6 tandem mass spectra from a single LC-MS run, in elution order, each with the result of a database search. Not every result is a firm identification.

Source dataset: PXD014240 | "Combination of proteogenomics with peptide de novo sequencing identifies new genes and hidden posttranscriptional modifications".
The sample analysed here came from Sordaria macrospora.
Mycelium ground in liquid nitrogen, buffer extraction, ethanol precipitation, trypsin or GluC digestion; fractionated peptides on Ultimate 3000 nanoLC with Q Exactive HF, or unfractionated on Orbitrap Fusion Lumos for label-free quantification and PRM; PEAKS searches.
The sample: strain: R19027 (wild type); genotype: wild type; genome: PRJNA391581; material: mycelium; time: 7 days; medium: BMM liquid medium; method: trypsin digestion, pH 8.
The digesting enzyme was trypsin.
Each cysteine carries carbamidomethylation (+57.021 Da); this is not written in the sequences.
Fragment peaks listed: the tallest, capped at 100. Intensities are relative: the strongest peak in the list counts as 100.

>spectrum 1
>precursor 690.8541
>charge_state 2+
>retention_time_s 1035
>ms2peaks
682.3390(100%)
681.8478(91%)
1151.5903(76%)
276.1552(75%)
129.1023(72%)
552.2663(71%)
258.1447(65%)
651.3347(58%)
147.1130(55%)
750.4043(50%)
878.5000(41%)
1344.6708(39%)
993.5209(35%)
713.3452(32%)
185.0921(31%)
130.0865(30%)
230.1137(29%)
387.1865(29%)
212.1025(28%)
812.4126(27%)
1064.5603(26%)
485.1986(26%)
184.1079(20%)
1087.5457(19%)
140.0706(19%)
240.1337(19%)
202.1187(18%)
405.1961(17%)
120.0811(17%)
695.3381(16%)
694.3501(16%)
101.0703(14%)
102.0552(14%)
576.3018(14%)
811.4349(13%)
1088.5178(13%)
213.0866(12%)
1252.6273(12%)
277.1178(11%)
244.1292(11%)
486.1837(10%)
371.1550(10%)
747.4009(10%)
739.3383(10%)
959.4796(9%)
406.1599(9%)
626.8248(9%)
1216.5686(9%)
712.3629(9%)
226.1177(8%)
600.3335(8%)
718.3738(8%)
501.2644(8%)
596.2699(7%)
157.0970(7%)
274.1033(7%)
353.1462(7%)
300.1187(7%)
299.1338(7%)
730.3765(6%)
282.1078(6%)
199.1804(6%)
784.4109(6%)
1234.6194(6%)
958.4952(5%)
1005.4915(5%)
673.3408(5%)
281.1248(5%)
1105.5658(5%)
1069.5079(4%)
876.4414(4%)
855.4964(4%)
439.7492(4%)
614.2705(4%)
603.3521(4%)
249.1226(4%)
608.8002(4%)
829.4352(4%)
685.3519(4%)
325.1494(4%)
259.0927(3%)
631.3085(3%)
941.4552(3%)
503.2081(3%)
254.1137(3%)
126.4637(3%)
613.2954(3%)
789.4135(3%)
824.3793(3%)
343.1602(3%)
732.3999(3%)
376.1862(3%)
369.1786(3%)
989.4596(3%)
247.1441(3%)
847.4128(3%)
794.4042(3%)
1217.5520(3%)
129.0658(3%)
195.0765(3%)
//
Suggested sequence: QTSADKVVFEEK
Reliability: 0.99
Precursor mass error: +0.3 ppm | Intensity explained: 80% | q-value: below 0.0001
Peak labels: 682.3390 parent-NH3^2+ | 681.8478 parent-H2O^2+ | 1151.5903 y10 | 276.1552 y2 | 129.1023 y1-H2O | 552.2663 y4 | 258.1447 y2-H2O | 651.3347 y5 | 147.1130 y1 | 750.4043 y6 | 878.5000 y7 | 993.5209 y8 | 713.3452 b7-NH3 | 130.0865 y1-NH3 | 230.1137 b2 | 387.1865 y3-H2O | 212.1025 b2-H2O | 812.4126 b8-NH3 | 1064.5603 y9 | 485.1986 b5-H2O | 1087.5457 b10-H2O | 202.1187 a2 | 405.1961 y3 | 120.0811 imm F | 101.0703 a1 | 102.0552 imm E | 576.3018 y10^2+ | 811.4349 b8-H2O | 1088.5178 b10-NH3 | 213.0866 b2-NH3 | 1252.6273 y11 | 277.1178 int FE | 244.1292 int DK | 486.1837 b5-NH3 | 371.1550 b4-NH3 | 959.4796 b9-NH3 | 406.1599 int FEE | 626.8248 y11^2+ | 1216.5686 b11-H2O | 712.3629 b7-H2O | 274.1033 int SAD | 300.1187 b3-NH3 | 299.1338 b3-H2O | 730.3765 b7 | 958.4952 b9-H2O | 1105.5658 b10 | 439.7492 y7^2+ | 614.2705 b6-NH3 | 249.1226 int FE-CO | 608.8002 b11-H2O^2+ | 829.4352 b8 | 259.0927 int EE | 631.3085 b6 | 503.2081 b5 | 613.2954 b6-H2O | 732.3999 y6-H2O | 376.1862 int VFE | 247.1441 int VF | 1217.5520 b11-NH3

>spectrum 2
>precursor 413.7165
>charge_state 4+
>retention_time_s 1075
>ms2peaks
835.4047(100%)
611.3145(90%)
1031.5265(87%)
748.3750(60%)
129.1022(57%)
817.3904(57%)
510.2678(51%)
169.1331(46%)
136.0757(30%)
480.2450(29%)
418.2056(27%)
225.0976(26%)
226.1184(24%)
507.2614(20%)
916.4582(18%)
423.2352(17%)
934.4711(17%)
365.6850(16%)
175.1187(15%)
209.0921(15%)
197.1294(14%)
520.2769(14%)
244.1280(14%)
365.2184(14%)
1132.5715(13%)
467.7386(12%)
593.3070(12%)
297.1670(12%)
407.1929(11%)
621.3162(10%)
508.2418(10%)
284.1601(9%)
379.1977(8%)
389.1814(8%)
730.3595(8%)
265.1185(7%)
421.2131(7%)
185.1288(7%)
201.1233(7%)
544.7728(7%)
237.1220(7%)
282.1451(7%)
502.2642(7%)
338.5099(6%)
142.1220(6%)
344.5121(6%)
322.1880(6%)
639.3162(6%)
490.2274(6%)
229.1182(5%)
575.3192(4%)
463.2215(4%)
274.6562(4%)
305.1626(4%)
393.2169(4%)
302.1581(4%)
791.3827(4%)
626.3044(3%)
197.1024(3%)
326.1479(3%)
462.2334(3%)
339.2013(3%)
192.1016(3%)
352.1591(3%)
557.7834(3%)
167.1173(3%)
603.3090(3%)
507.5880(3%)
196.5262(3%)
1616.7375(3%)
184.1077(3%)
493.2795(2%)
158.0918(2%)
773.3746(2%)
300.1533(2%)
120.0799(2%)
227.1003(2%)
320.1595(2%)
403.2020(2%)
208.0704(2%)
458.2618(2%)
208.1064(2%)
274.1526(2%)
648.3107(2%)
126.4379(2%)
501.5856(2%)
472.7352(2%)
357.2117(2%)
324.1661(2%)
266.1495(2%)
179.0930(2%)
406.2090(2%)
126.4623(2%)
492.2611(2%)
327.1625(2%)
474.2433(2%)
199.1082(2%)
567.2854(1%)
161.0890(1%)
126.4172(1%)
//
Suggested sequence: MPFTRPSSSSRRSR
Reliability: 0.75
Lower-ranked matches: something else [0.25]
Peak labels: 817.3904 b7 | 510.2678 y9^2+ | 365.6850 b6^2+ | 175.1187 y1 | 730.3595 b6 | 322.1880 y5-H2O^2+ | 158.0918 y1-NH3 | 120.0799 imm F

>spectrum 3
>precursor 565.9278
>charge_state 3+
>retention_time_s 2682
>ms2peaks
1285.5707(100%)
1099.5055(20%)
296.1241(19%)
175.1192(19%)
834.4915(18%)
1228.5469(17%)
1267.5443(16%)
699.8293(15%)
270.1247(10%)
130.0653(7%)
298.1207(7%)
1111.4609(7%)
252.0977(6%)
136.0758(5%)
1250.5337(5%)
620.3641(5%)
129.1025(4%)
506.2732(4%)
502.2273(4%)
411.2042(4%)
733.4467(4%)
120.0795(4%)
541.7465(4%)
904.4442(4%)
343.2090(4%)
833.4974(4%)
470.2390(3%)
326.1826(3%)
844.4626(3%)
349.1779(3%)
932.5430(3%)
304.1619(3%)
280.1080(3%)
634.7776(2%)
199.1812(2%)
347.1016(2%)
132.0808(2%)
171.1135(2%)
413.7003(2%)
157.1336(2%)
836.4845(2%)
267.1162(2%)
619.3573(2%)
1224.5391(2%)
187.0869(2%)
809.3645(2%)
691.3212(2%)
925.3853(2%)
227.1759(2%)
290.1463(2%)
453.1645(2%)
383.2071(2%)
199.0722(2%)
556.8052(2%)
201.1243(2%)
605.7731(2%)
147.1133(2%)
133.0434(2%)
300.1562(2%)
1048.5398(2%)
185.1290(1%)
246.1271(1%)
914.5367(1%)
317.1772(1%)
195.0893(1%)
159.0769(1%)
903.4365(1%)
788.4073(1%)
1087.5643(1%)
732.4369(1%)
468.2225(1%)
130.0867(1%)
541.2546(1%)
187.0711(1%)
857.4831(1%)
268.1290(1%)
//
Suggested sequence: (pyro)-QWLGECLENHRDR
Reliability: 0.99
Precursor mass error: +1.9 ppm | Intensity explained: 62% | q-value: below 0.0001
Peak labels: 1285.5707 y10 | 1099.5055 y8 | 175.1192 y1 | 1228.5469 y9 | 1267.5443 y10-H2O | 699.8293 y11^2+ | 270.1247 a2 | 298.1207 b2 | 1250.5337 b10 | 411.2042 b3 | 541.7465 y8-NH3^2+ | 470.2390 y7^2+ | 349.1779 y5^2+ | 280.1080 b2-H2O | 634.7776 y10-NH3^2+ | 347.1016 int GEC | 171.1135 int LG | 413.7003 y6^2+ | 809.3645 y6-NH3 | 691.3212 y11-NH3^2+ | 290.1463 y2 | 383.2071 a3 | 605.7731 y9-H2O^2+ | 133.0434 imm C(cam) | 300.1562 int LGE | 159.0769 int GE-CO | 468.2225 b4 | 541.2546 y8-H2O^2+ | 187.0711 int GE

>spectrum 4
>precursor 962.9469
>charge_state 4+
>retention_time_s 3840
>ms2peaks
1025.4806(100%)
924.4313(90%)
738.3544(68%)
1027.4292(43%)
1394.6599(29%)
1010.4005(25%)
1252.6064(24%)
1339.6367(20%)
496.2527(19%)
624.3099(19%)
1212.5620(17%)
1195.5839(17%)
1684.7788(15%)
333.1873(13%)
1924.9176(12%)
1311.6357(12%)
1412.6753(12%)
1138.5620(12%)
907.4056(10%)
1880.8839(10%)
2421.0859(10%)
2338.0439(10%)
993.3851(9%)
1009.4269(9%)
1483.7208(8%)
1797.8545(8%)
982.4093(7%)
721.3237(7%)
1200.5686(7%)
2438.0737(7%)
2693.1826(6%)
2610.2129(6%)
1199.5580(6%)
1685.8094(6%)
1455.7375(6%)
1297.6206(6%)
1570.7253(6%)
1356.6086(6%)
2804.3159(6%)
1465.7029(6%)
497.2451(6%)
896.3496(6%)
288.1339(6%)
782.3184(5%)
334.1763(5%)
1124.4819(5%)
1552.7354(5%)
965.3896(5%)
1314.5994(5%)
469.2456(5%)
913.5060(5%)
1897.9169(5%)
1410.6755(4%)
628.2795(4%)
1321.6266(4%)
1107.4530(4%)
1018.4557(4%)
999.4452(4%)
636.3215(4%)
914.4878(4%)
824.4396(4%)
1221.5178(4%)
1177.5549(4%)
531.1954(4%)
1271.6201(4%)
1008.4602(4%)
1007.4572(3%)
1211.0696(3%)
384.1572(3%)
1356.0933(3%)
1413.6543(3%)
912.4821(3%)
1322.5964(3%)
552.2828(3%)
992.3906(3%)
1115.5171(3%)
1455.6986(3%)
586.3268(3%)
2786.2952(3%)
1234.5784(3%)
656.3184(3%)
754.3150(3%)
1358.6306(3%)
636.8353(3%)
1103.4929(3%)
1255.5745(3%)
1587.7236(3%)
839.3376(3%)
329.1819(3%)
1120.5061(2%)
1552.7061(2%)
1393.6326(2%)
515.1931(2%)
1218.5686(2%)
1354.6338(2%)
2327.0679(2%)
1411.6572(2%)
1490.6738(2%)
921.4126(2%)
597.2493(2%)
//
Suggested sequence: LGYYMGNGGNPPPPGQLHGESDVTASGGLTWNQYASR
Reliability: 0.99
Precursor mass error: -1.7 ppm | Intensity explained: 62% | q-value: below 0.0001
Peak labels: 1025.4806 y8 | 924.4313 y7 | 738.3544 y6 | 1027.4292 b10 | 1010.4005 b10-NH3 | 1252.6064 y11 | 1339.6367 y12 | 496.2527 y4 | 624.3099 y5 | 1195.5839 y10 | 333.1873 y3 | 1138.5620 y9 | 907.4056 y7-NH3 | 2421.0859 b24-H2O | 2338.0439 b23 | 1009.4269 b10-H2O | 721.3237 y6-NH3 | 2693.1826 b28-H2O | 2610.2129 y25-H2O | 2804.3159 y27-H2O | 288.1339 int TW | 782.3184 b7-NH3 | 334.1763 b3 | 1124.4819 b11 | 1410.6755 y13 | 628.2795 b5 | 1321.6266 y12-H2O | 1107.4530 b11-NH3 | 1008.4602 y8-NH3 | 384.1572 int GYY | 1255.5745 b25^2+ | 839.3376 b8-NH3 | 329.1819 int GGLT | 515.1931 int GYYM | 1354.6338 y26-NH3^2+

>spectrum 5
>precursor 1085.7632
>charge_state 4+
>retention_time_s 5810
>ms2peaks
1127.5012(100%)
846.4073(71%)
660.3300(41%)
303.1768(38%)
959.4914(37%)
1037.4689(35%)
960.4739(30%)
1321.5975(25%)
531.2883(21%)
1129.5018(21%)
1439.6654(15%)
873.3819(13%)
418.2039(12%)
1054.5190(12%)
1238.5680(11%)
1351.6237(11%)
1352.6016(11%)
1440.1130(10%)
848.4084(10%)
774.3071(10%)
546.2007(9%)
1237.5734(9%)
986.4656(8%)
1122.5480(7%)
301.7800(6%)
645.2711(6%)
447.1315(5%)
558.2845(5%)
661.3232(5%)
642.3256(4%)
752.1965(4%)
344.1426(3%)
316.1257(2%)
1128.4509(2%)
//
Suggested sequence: DLEAGRDSPADPFQGQPHPPTFLTADDIDNYIWEIDQR
Reliability: 0.90
Precursor mass error: +3.3 ppm | Intensity explained: 57% | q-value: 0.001
Peak labels: 1127.5012 b11 | 846.4073 y6 | 660.3300 y5 | 303.1768 y2 | 959.4914 y7 | 531.2883 y4 | 418.2039 y3 | 1351.6237 y10 | 1122.5480 y8 | 642.3256 b6 | 344.1426 int DDI | 316.1257 int WE

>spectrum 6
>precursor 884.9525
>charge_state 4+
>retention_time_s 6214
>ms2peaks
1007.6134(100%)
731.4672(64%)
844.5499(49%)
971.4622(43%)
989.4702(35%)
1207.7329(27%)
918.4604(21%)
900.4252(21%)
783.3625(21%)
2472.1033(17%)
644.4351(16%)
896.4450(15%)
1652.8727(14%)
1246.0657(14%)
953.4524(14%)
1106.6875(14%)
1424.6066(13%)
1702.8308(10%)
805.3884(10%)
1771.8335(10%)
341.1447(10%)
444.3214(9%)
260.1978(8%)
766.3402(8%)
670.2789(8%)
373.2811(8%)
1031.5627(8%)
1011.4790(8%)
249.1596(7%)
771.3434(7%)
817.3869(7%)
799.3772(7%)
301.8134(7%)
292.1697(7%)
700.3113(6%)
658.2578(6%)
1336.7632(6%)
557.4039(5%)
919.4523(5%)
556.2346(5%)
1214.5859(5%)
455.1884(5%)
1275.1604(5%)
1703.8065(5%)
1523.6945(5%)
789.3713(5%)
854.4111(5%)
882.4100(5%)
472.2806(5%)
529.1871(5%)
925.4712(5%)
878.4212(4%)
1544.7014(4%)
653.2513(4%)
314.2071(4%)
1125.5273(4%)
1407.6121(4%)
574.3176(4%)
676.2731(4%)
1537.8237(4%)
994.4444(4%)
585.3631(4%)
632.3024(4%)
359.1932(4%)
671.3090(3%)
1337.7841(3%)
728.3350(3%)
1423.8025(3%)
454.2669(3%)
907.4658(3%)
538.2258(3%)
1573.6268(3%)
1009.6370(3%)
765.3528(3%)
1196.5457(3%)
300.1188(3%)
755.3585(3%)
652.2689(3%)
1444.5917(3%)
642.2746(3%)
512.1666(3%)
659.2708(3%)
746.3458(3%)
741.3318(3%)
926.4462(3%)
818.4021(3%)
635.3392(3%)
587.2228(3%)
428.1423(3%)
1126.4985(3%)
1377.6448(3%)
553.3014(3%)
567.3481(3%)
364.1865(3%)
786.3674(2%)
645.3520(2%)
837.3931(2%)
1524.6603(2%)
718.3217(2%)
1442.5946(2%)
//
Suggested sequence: SLLGGGM(ox)GGATAPGADNTNLIDNSETVYISSLALLK
Reliability: 0.99
Precursor mass error: +2.6 ppm | Intensity explained: 58% | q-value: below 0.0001
Peak labels: 1007.6134 y9 | 731.4672 y7 | 844.5499 y8 | 971.4622 b12-H2O | 989.4702 b12 | 1207.7329 y11 | 900.4252 b11-H2O | 644.4351 y6 | 1652.8727 y15 | 1106.6875 y10 | 1771.8335 b20 | 341.1447 int PGAD | 444.3214 y4 | 260.1978 y2 | 373.2811 y3 | 817.3869 b10 | 799.3772 b10-H2O | 1336.7632 y12 | 557.4039 y5 | 556.2346 int PGADNT | 1214.5859 b15 | 455.1884 int PGADN | 925.4712 b12-CH4SO | 1544.7014 b18 | 314.2071 b3 | 1125.5273 b14-H2O | 632.3024 b7 | 359.1932 int SSLA | 671.3090 b8-H2O | 728.3350 b9-H2O | 1423.8025 y13 | 746.3458 b9 | 364.1865 int TVY